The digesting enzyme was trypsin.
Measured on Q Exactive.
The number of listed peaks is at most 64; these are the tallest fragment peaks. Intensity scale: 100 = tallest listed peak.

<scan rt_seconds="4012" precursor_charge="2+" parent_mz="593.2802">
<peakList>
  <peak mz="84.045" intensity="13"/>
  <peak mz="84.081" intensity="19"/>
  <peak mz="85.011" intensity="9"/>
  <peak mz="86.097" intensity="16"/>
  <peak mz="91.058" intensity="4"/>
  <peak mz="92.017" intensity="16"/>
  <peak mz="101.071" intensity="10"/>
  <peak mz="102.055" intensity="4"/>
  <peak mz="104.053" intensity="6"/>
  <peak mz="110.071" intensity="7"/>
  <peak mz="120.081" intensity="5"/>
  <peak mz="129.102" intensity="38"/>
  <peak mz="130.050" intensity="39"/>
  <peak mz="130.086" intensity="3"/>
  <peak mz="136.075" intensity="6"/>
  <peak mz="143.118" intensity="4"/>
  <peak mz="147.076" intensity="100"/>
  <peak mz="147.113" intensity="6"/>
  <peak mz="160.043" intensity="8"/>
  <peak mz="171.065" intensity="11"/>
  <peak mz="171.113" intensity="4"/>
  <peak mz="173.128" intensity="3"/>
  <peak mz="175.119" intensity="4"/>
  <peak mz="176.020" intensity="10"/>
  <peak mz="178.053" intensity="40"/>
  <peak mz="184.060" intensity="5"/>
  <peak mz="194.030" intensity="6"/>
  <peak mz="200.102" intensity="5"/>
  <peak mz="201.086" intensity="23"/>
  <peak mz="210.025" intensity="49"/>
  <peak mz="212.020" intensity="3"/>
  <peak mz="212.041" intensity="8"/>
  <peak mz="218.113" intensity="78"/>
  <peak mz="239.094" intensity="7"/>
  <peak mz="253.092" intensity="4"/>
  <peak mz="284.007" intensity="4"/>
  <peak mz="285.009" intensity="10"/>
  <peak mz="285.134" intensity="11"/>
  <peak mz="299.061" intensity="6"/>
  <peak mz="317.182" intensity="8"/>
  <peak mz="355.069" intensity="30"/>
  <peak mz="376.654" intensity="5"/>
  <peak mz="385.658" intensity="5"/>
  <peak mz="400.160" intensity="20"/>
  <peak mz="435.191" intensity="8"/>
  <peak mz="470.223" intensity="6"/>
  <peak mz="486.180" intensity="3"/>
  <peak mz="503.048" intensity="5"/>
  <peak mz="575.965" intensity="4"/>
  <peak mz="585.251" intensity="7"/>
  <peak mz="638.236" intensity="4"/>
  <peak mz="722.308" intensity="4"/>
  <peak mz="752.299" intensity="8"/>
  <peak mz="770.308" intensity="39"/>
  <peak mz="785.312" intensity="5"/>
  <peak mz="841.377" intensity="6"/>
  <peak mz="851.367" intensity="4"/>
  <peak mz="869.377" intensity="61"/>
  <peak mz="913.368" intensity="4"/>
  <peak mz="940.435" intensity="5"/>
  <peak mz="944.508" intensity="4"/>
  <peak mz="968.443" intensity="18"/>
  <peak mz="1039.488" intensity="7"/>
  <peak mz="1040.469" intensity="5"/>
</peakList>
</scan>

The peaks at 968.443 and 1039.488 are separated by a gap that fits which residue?
Observed 71.045, residue mass 71.037, matched to alanine (A).

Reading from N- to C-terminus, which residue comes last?
Glutamine, i.e. Q.

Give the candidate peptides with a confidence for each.
FHDPDSAVVAQ - high

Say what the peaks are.
ion	m/z
y1	147.076
y2	218.113
b8	869.377
b7	770.308
y1-NH3	130.050
y2-NH3	201.086
b3	400.160
b9	968.443
immonium Q-NH3	84.045
b2	285.134
immonium Q	101.071
b7-H2O	752.299
b8 2+	435.191
y3	317.182
immonium H	110.071
b10	1039.488
int. PDSAV	470.223
a8	841.377
immonium F	120.081
b7 2+	385.658
b7-H2O 2+	376.654
y2-H2O	200.102
int. AV	171.113
int. HD	253.092
int. AV-CO	143.118
b8-H2O	851.367

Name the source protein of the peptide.
Serine/arginine-rich splicing factor 11 (SRSF11, Q05519, Homo sapiens), residues 83 to 93 (other genes whose proteins hold it: 1).

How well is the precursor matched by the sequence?
The calculated m/z is 593.2804, so the error is -0.3 ppm.

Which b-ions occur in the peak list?
b2, b3, b7, b8, b9 and b10.